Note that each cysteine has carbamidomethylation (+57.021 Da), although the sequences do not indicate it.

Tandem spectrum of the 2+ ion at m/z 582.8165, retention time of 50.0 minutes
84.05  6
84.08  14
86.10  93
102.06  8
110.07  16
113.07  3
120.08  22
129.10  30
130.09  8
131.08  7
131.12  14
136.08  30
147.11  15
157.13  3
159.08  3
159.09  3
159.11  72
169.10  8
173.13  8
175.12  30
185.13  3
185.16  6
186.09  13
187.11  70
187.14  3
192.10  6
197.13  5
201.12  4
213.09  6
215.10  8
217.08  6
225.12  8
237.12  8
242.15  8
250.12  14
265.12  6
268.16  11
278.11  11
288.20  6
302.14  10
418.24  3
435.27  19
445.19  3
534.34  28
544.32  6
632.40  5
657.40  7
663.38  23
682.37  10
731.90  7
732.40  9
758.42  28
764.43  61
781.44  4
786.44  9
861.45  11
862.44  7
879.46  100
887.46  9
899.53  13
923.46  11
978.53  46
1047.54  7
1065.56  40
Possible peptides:
  VSVDTEVFLR | confident, 99%
Modified residues: none
Elemental formula: C52H85N13O17
Theoretical neutral mass: 1163.6186 Da
Precursor error: -0.2 ppm
Backbone bonds with an ion: 9 of 9
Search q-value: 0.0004
Precursor neutral mass: 1163.618 Da
Order taken from the database: none
Peak assignments:
y(1) 175.12
y(2) 288.20
y(3) 435.27
y(4) 534.34
y(5) 663.38
y(6) 764.43
y(7) 879.46
y(8) 978.53
y(9) 1065.56
b(2) 187.11
y(3)-NH3 418.24
y(7)-H2O 861.45
y(9)-H2O 1047.54
b(2)-H2O 169.10
b(3)-H2O 268.16
a(2) 159.11
internal-VD 215.10
internal-DT 217.08
internal-SVD 302.14
internal-VDTE 445.19
imm E-H2O 84.05
imm L/I 86.10
imm E 102.06
imm F 120.08

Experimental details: The sample was digested using trypsin. Instrument = Q Exactive HF.